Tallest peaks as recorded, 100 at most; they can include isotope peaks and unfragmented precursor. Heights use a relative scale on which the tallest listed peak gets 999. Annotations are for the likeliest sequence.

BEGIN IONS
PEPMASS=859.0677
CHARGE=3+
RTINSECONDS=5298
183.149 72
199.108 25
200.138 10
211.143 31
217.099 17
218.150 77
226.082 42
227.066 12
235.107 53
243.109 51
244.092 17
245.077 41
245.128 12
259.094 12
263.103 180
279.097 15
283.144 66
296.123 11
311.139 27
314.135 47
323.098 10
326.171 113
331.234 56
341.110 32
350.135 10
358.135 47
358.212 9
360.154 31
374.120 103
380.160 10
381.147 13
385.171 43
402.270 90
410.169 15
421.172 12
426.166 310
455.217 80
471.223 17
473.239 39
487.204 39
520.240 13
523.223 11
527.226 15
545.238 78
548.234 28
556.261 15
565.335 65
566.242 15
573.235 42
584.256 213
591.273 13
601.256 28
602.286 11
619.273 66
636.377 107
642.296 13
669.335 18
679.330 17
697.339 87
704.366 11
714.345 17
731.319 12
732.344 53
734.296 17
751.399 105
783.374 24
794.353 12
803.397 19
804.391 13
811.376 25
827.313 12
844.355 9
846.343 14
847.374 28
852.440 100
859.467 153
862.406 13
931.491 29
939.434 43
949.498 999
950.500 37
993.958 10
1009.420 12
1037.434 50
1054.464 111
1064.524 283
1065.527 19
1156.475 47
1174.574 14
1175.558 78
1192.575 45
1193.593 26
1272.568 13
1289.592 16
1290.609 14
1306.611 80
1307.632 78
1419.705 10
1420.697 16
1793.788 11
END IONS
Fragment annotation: [(183.149, "int. PI-28"), (199.108, "int. PT"), (200.138, "y2-18"), (211.143, "int. PI"), (218.150, "y2"), (227.066, "int. DE-18"), (235.107, "a2"), (243.109, "int. NQ"), (244.092, "int. QD"), (245.077, "int. DE"), (245.128, "int. FP"), (259.094, "int. EE"), (263.103, "b2"), (279.097, "int. DY"), (283.144, "int. YF-28"), (296.123, "int. DPT-18"), (311.139, "int. YF"), (314.135, "int. DPT"), (326.171, "int. PID"), (331.234, "y3"), (350.135, "int. DAY"), (358.135, "int. NQD"), (358.212, "int. FPI"), (374.120, "int. DEE"), (385.171, "int. PTDA"), (402.270, "y4"), (421.172, "int. DAYA"), (426.166, "b3"), (455.217, "int. PIDE"), (471.223, "int. INQD"), (473.239, "int. FPID"), (487.204, "int. IDEE"), (545.238, "a4"), (548.234, "int. PTDAY"), (565.335, "y5"), (573.235, "b4"), (584.256, "int. PIDEE"), (619.273, "int. PTDAYA"), (636.377, "y6"), (697.339, "int. PIDEEI"), (751.399, "y7"), (783.374, "b6"), (852.440, "y8"), (931.491, "y9-18"), (949.498, "y9"), (950.500, "y9 isotope"), (1064.524, "y10"), (1065.527, "y10 isotope"), (1156.475, "b9"), (1174.574, "y11-18"), (1175.558, "y11-17"), (1192.575, "y11"), (1289.592, "y12-17"), (1419.705, "y13"), (1420.697, "y13 isotope")]
Best hit: FDYFPIDEEINQDPTDAYALAK
Confidence: 99%
Mods: none; Share of listed intensity explained: 78%; Bonds covered: 15 of 21; Source protein: NAD-dependent epimerase/dehydratase domain-containing protein (SMACR_08813, A0A8S8ZDX6); Precursor neutral mass: 2574.181 Da; Order not shown by the fragments: F1-D2, P5-I6, D7-E9, I10-N11, A21-K22

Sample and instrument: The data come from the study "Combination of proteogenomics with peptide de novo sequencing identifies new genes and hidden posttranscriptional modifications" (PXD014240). Organism: Sordaria macrospora. The sample: strain: R19027 (wild type); genotype: wild type; genome: PRJNA391581; material: mycelium; time: 7 days; medium: BMM liquid medium; method: trypsin digestion, pH 8. The protein sample was treated with trypsin for digestion.